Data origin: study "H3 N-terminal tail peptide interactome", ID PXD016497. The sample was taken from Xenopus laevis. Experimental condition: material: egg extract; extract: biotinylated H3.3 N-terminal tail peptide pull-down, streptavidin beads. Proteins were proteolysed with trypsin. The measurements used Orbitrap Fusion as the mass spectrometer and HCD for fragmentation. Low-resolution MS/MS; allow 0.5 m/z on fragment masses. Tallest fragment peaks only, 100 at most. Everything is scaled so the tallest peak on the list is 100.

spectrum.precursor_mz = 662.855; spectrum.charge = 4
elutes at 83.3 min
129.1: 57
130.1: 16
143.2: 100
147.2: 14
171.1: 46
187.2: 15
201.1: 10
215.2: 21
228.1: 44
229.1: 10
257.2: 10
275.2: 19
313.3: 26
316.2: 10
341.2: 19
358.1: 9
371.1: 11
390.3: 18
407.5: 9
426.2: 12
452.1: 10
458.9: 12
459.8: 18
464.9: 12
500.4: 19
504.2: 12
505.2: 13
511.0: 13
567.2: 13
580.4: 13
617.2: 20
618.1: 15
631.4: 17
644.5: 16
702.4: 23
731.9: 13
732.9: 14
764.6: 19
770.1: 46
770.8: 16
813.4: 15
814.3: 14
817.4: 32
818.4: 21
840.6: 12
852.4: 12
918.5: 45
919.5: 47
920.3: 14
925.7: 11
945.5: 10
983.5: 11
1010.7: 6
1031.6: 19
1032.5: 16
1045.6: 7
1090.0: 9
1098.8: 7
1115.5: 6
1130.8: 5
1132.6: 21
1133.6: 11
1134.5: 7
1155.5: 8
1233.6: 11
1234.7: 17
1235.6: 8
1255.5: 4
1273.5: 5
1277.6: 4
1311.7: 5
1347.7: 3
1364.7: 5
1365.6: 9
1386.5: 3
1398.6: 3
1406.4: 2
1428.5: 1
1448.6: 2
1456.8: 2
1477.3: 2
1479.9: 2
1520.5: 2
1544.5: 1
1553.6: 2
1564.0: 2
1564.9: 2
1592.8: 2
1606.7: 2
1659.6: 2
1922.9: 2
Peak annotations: y1 at 147.2, y2 at 275.2, y3 at 390.3, y5 at 631.4, y5(2+) at 316.2, y6 at 702.4, y7 at 817.4, y8 at 918.5, y8(2+) at 459.8, y9 at 1031.6, y10 at 1132.6, y11 at 1233.6, y12 at 1364.7, y15(3+) at 580.4, y20(3+) at 770.1, b2 at 171.1, b3 at 228.1, b4 at 341.2, y1-18 at 129.1, y2-18 at 257.2, y10-17 at 1115.5, y12-17 at 1347.7, y18-18(2+) at 1045.6, b13-17 at 1398.6, a2 at 143.2, a4 at 313.3, a5 at 426.2, a10 at 1010.7, y7 13C at 818.4, y9 13C at 1032.5, y10 13C at 1133.6
Potential peptides:
- GLGILSLKQQDMMTTLTDAIQDKK: 99%
Chemical formula: C113H198N30O38S2; Theoretical neutral mass: 2647.3925 Da; Explained intensity: 55%; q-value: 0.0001; Neutral mass: 2647.391 Da